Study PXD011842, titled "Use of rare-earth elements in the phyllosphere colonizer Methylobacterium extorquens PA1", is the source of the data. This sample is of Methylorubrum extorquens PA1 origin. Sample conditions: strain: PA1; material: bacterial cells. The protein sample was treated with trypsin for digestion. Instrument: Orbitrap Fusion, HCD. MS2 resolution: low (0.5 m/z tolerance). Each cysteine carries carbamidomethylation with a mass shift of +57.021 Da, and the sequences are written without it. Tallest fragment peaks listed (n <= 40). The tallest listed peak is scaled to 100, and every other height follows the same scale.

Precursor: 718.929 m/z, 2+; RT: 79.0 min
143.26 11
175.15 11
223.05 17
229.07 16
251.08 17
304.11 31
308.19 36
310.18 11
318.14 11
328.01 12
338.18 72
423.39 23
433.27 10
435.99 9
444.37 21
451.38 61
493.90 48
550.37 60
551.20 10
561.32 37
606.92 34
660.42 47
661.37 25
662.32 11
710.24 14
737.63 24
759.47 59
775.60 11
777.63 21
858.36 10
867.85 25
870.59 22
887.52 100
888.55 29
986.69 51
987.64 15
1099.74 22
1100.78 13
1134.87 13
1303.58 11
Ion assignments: 175.15 (y1 +R) | 304.11 (y2 +E) | 561.32 (y4 +KE) | 660.42 (y5 +V) | 759.47 (y6 +V) | 887.52 (y7 +Q) | 444.37 (y7^2+) | 986.69 (y8 +V) | 493.90 (y8^2+) | 1099.74 (y9 +L) | 606.92 (y10^2+ +I) | 338.18 (b3 +[-17.0265]-QII) | 451.38 (b4 +L) | 550.37 (b5 +V) | 777.63 (b7 +QV) | 870.59 (y7-17) | 310.18 (a3) | 423.39 (a4) | 433.27 (y3 or b4-18) | 710.24 (precursor-18^2+) | 551.20 (b5 iso1) | 661.37 (y5 iso1) | 888.55 (y7 iso1) | 1100.78 (y9 iso1)
Peptide matches:
  [-17.0265]-QIILVQVVKEER	confident, 99%
Theoretical neutral mass: 1435.8399 Da; Explained intensity: 77%; Cleavages seen: 9 of 11; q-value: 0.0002; From protein: Ribonuclease E (rne, A0AAX3WBP7); Taxon: Methylorubrum extorquens; Order not shown by the fragments: Q1-I2, K9-E10